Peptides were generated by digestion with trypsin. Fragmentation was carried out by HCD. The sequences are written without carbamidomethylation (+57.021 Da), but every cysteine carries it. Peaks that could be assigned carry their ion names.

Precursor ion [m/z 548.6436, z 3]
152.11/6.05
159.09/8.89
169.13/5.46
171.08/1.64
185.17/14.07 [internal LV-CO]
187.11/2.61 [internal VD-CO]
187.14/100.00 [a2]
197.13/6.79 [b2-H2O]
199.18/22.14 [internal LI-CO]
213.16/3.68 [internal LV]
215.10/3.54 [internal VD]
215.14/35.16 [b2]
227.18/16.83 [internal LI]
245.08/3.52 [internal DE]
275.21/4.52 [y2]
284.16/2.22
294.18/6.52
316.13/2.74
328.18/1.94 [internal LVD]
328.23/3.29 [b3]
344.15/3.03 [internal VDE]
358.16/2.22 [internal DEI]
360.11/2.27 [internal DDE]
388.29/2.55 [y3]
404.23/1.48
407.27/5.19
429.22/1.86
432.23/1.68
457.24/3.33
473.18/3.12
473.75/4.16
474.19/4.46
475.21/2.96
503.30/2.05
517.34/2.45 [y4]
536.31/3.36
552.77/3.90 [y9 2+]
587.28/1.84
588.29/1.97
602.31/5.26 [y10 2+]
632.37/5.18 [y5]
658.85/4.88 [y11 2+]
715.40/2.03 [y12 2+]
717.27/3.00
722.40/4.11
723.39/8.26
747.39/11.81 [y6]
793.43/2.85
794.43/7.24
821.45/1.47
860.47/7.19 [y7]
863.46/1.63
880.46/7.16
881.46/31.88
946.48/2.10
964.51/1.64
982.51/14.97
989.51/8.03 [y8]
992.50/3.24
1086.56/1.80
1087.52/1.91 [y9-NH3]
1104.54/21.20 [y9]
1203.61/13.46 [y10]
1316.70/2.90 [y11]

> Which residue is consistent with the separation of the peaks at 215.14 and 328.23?
A gap of 113.09 fits leucine or isoleucine (L/I), residue mass 113.08.

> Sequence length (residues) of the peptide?
Residues: 14.

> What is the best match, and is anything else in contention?
TLILVDEIDDEIKK
Confidence: secure
Probably co-isolated: LTSAWELFK, 2+, precursor 547.80. Ions: 294.18: y2; 407.27: y3; 536.31: y4; 793.43: y6; 880.46: y7